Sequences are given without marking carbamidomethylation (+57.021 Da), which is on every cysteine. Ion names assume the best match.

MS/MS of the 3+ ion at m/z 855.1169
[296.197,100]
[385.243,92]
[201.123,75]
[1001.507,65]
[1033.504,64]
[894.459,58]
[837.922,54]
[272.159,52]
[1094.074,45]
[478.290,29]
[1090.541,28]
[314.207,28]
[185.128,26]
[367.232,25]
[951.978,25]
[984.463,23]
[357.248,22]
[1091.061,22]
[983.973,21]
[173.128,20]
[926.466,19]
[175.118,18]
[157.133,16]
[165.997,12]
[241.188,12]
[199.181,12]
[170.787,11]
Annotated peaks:
  157.133 internal LA-28
  173.128 a2
  175.118 y1
  185.128 internal LA
  201.123 b2
  272.159 internal SLA
  296.197 b3-18
  314.207 b3
  357.248 a4
  367.232 b4-18
  385.243 b4
  478.290 y3
  894.459 y15-64^2
  926.466 y15^2
  951.978 y16-64^2
  983.973 y16^2
  1001.507 y17-64^2
  1033.504 y17^2
Proposed peptide: LSLAIVDIGHQTTDFLM(ox)VDRFR
How sure: 90%
Mods: oxidation on M17
Chemical formula: C114H183N31O34S
Mass error: +0.9 ppm
Share of listed intensity explained: 77%
Neutral mass: 2562.329 Da
Order not shown by the fragments: L1-S2, I8-D19, R20-F21

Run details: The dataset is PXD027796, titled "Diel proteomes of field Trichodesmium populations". For digestion, trypsin was used. MS used: Q Exactive HF.